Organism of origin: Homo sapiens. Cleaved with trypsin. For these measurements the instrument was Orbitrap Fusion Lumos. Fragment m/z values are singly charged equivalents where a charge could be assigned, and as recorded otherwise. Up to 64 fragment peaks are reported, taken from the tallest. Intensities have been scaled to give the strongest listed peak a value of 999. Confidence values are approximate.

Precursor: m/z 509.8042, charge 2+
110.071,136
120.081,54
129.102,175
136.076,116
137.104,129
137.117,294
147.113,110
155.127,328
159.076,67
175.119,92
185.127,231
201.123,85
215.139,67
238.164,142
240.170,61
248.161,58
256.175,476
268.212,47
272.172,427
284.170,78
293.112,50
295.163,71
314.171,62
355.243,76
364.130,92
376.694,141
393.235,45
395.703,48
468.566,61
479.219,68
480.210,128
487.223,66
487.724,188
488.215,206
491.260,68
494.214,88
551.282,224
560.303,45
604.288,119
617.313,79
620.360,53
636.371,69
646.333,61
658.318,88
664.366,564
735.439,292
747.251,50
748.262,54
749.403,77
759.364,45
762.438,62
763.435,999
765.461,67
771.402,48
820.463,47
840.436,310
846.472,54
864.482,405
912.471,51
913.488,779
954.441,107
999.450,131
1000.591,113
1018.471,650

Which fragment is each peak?
y1-H2O 137.117 | y1 155.127 | y2-H2O 238.164 | y2 256.175 | y3 355.243 | b5 551.282 | a6 636.371 | b6 664.366 | a7 735.439 | b7 763.435 | y7 765.461 | b8-H2O 846.472 | b8 864.482

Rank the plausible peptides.
SR[Label:13C(6)15N(4)]APELVTK[Label:13C(6)15N(2)] [99%]

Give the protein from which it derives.
Unconventional myosin-XVIIIa (MYO18A, Q92614), residues 191 to 199.